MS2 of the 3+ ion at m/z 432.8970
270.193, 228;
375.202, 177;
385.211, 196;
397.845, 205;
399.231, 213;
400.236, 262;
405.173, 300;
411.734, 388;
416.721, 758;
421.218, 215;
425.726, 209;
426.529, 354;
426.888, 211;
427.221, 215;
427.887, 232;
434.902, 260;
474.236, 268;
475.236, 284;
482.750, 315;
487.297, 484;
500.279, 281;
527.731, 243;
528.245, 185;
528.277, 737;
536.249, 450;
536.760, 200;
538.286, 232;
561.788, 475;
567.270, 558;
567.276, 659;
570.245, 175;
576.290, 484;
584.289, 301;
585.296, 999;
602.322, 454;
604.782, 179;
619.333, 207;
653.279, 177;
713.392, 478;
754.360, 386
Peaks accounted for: 584.289 -> y4 | 385.211 -> y6^2 +GK | 270.193 -> b2 +RL | 399.231 -> b3 +E | 528.277 -> b4 +E | 585.296 -> b5 +G | 713.392 -> b6 +K | 425.726 -> b7^2 +H | 482.750 -> b8^2 +N | 567.270 -> y4-17 | 561.788 -> y9-18^2 | 416.721 -> b7-18^2 | 474.236 -> b8-17^2 | 567.276 -> b9-17^2 | 500.279 -> a4 | 426.888 -> p-18^3 | 427.221 -> p-17^3
Putative IDs:
1. RLEEGKHNWK | 99%
Calculated monoisotopic mass: 1295.6735 Da; Mass error: -3.3 ppm; Intensity explained: 52%; Observed mass: 1295.669 Da; Order not shown by the fragments: R1-L2, W9-K10

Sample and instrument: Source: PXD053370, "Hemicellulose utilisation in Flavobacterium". Biological source: Flavobacterium sp. F52. Whole-cell proteomics of Flavobacterium strains grown on xyloglucan versus glucose as sole carbon source to identify the machinery for xyloglucan utilisation. Triplicate cultures were compared by label-free quantification, revealing an induced polysaccharide utilisation locus (XyGUL). Recorded for this sample: strain: DSM2064 (UW101); material: whole cells; medium: minimal A medium with glucose. The proteins had been digested by trypsin. The experiment used Orbitrap Fusion as its mass spectrometer.